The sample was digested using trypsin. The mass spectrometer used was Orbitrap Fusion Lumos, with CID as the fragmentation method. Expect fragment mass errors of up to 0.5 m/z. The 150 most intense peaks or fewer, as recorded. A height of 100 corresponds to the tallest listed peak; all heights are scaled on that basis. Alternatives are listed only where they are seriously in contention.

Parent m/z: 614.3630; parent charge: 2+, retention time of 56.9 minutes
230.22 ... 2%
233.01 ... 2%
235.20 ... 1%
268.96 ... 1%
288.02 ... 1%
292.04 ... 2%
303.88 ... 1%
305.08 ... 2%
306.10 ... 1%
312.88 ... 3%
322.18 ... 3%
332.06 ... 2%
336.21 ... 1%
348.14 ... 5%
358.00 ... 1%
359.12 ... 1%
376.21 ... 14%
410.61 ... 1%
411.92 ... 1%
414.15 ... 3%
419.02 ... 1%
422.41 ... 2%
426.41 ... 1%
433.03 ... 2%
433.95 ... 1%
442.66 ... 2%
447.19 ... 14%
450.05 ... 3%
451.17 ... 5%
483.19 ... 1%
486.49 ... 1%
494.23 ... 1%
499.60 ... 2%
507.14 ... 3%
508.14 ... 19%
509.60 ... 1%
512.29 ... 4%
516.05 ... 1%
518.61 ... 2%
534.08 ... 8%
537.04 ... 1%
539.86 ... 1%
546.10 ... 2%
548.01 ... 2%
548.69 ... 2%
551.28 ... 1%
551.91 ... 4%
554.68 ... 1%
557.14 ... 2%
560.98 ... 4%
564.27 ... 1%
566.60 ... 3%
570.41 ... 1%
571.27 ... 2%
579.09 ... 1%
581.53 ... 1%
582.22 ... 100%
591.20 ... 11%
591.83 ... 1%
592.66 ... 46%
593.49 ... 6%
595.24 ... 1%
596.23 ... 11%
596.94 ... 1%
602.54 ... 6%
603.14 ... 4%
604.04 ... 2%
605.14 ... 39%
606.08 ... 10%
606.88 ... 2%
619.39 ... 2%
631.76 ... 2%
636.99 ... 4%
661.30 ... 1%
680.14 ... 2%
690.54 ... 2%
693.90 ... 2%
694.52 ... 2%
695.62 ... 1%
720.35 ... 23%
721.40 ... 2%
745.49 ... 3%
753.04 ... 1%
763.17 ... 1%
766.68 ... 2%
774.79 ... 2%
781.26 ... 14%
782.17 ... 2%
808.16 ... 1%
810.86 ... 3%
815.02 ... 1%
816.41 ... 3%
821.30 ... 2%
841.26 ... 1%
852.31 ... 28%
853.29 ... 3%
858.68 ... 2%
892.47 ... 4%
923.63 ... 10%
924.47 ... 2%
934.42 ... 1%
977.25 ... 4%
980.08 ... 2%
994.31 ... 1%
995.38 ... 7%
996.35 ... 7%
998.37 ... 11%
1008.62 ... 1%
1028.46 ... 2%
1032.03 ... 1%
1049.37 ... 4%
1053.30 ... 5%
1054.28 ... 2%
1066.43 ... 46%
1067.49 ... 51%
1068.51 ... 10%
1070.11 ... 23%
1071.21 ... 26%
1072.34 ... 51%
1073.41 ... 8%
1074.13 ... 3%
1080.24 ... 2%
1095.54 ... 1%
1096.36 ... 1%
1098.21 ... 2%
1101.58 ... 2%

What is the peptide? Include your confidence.
  [TMTpro]-AASGEGK[TMTpro] (98%)

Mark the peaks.
348.14 a1
376.21 b1
447.19 b2
451.17 y1
508.14 y2
534.08 b3
591.20 b4
605.14 p-H2O++
720.35 b5
721.40 b5 iso1
781.26 y5
782.17 y5 iso1
852.31 y6
853.29 y6 iso1